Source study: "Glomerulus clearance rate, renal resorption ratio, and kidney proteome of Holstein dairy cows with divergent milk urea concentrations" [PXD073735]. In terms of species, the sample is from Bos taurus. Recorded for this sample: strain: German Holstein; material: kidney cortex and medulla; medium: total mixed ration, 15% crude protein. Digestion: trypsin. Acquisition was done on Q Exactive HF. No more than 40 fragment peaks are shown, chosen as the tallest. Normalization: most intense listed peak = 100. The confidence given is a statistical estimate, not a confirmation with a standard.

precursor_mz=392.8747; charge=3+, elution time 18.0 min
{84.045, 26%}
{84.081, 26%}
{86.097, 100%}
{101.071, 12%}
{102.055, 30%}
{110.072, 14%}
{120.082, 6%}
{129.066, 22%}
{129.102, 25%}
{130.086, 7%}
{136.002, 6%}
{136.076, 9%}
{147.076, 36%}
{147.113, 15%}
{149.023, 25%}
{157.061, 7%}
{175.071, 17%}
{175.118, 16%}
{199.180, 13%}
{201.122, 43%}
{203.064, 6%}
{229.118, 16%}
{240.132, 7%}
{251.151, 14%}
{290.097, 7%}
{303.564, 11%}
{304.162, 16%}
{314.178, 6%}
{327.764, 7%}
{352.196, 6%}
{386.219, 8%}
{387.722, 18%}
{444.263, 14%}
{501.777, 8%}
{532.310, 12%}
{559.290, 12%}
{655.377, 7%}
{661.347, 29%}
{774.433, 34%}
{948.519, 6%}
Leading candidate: SSDIIEEQKK
Confidence in the match: 99%
Modifications: none; Formula: C49H85N13O20; Monoisotopic mass: 1175.6034 Da; Precursor error: -0.9 ppm; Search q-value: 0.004; Protein match: Ribosyldihydronicotinamide dehydrogenase [quinone] (NQO2, Q3SZT2); Protein positions: 82-91; Species: Bos taurus
Fragment matches:
mz,ion
84.045,immonium E-H2O
84.081,immonium K-NH3
86.097,immonium L/I
101.071,immonium Q
102.055,immonium E
129.102,y1-H2O
130.086,y1-NH3
147.076,a2
147.113,y1
157.061,b2-H2O
175.071,b2
201.122,int. DI-CO
203.064,int. SD
229.118,int. DI
290.097,b3
387.722,y6²⁺
444.263,y7²⁺
501.777,y8²⁺
532.310,y4
661.347,y5
774.433,y6